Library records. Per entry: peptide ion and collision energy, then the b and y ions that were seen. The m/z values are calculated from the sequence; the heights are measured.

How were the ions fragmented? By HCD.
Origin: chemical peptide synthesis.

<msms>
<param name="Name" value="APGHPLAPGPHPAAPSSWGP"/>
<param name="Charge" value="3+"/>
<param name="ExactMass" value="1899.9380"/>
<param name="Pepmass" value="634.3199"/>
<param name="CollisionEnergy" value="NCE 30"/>
<peaks>
<pt mz="116.071" intensity="78.0" ion="y1"/>
<pt mz="169.097" intensity="2.0" ion="b2"/>
<pt mz="173.092" intensity="100.0" ion="y2"/>
<pt mz="226.119" intensity="1.0" ion="b3"/>
<pt mz="359.171" intensity="6.0" ion="y3"/>
<pt mz="363.178" intensity="30.0" ion="b4"/>
<pt mz="460.230" intensity="2.0" ion="b5"/>
<pt mz="516.772" intensity="5.0" ion="b11++"/>
<pt mz="565.299" intensity="2.0" ion="b12++"/>
<pt mz="573.314" intensity="4.0" ion="b6"/>
<pt mz="600.817" intensity="7.0" ion="b13++"/>
<pt mz="630.288" intensity="1.0" ion="y6"/>
<pt mz="636.336" intensity="43.0" ion="b14++"/>
<pt mz="644.352" intensity="11.0" ion="b7"/>
<pt mz="684.862" intensity="2.0" ion="b15++"/>
<pt mz="728.378" intensity="11.0" ion="b16++"/>
<pt mz="771.894" intensity="30.0" ion="b17++"/>
<pt mz="864.934" intensity="19.0" ion="b18++"/>
<pt mz="893.445" intensity="30.0" ion="b19++"/>
<pt mz="1032.537" intensity="9.0" ion="b11"/>
<pt mz="1200.627" intensity="2.0" ion="b13"/>
<pt mz="1271.664" intensity="4.0" ion="b14"/>
</peaks>
</msms>

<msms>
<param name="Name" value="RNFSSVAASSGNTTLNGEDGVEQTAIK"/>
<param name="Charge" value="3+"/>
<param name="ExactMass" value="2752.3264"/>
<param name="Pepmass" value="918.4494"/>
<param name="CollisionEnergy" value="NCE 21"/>
<peaks>
<pt mz="147.113" intensity="44.4" ion="y1"/>
<pt mz="260.197" intensity="27.8" ion="y2"/>
<pt mz="331.234" intensity="27.8" ion="y3"/>
<pt mz="417.217" intensity="11.1" ion="b8++"/>
<pt mz="432.282" intensity="33.3" ion="y4"/>
<pt mz="505.252" intensity="11.1" ion="b4"/>
<pt mz="560.340" intensity="22.2" ion="y5"/>
<pt mz="589.781" intensity="11.1" ion="b12++"/>
<pt mz="592.284" intensity="5.6" ion="b5"/>
<pt mz="630.807" intensity="16.7" ion="y12++"/>
<pt mz="640.305" intensity="72.2" ion="b13++"/>
<pt mz="687.349" intensity="11.1" ion="y13++"/>
<pt mz="689.383" intensity="72.2" ion="y6"/>
<pt mz="690.829" intensity="11.1" ion="b14++"/>
<pt mz="691.352" intensity="66.7" ion="b6"/>
<pt mz="737.873" intensity="11.1" ion="y14++"/>
<pt mz="747.371" intensity="27.8" ion="b15++"/>
<pt mz="762.389" intensity="44.4" ion="b7"/>
<pt mz="804.392" intensity="22.2" ion="b16++"/>
<pt mz="832.903" intensity="22.2" ion="b17++"/>
<pt mz="833.426" intensity="83.3" ion="b8"/>
<pt mz="845.473" intensity="44.4" ion="y8"/>
<pt mz="897.424" intensity="27.8" ion="b18++"/>
<pt mz="917.445" intensity="16.7" ion="y18++"/>
<pt mz="920.458" intensity="38.9" ion="b9"/>
<pt mz="954.938" intensity="16.7" ion="b19++"/>
<pt mz="960.500" intensity="66.7" ion="y9"/>
<pt mz="960.961" intensity="11.1" ion="y19++"/>
<pt mz="996.479" intensity="5.6" ion="y20++"/>
<pt mz="1007.490" intensity="27.8" ion="b10"/>
<pt mz="1031.998" intensity="11.1" ion="y21++"/>
<pt mz="1032.983" intensity="22.2" ion="b21++"/>
<pt mz="1064.512" intensity="16.7" ion="b11"/>
<pt mz="1146.564" intensity="83.3" ion="y11"/>
<pt mz="1161.533" intensity="11.1" ion="b23++"/>
<pt mz="1178.555" intensity="16.7" ion="b12"/>
<pt mz="1212.057" intensity="5.6" ion="b24++"/>
<pt mz="1260.607" intensity="100.0" ion="y12"/>
<pt mz="1279.603" intensity="16.7" ion="b13"/>
<pt mz="1304.118" intensity="5.6" ion="b26++"/>
<pt mz="1373.691" intensity="33.3" ion="y13"/>
<pt mz="1380.650" intensity="11.1" ion="b14"/>
<pt mz="1474.738" intensity="16.7" ion="y14"/>
<pt mz="1493.734" intensity="11.1" ion="b15"/>
</peaks>
</msms>

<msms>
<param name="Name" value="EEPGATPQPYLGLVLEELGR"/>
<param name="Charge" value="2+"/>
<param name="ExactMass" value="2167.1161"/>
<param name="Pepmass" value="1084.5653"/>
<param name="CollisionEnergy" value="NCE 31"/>
<peaks>
<pt mz="175.119" intensity="3.0" ion="y1"/>
<pt mz="232.140" intensity="5.0" ion="y2"/>
<pt mz="259.092" intensity="6.0" ion="b2"/>
<pt mz="345.224" intensity="7.0" ion="y3"/>
<pt mz="413.167" intensity="2.0" ion="b4"/>
<pt mz="474.267" intensity="9.0" ion="y4"/>
<pt mz="484.204" intensity="8.0" ion="b5"/>
<pt mz="585.251" intensity="16.0" ion="b6"/>
<pt mz="603.310" intensity="7.0" ion="y5"/>
<pt mz="679.888" intensity="12.0" ion="y12++"/>
<pt mz="716.394" intensity="14.0" ion="y6"/>
<pt mz="792.443" intensity="21.0" ion="y14++"/>
<pt mz="810.363" intensity="3.0" ion="b8"/>
<pt mz="815.462" intensity="11.0" ion="y7"/>
<pt mz="842.967" intensity="13.0" ion="y15++"/>
<pt mz="928.546" intensity="4.0" ion="y8"/>
<pt mz="955.523" intensity="91.0" ion="y18++"/>
<pt mz="985.568" intensity="33.0" ion="y9"/>
<pt mz="1098.652" intensity="14.0" ion="y10"/>
<pt mz="1261.715" intensity="5.0" ion="y11"/>
<pt mz="1358.768" intensity="100.0" ion="y12"/>
<pt mz="1486.826" intensity="7.0" ion="y13"/>
<pt mz="1583.879" intensity="95.0" ion="y14"/>
<pt mz="1684.927" intensity="9.0" ion="y15"/>
<pt mz="1812.985" intensity="2.0" ion="y17"/>
</peaks>
</msms>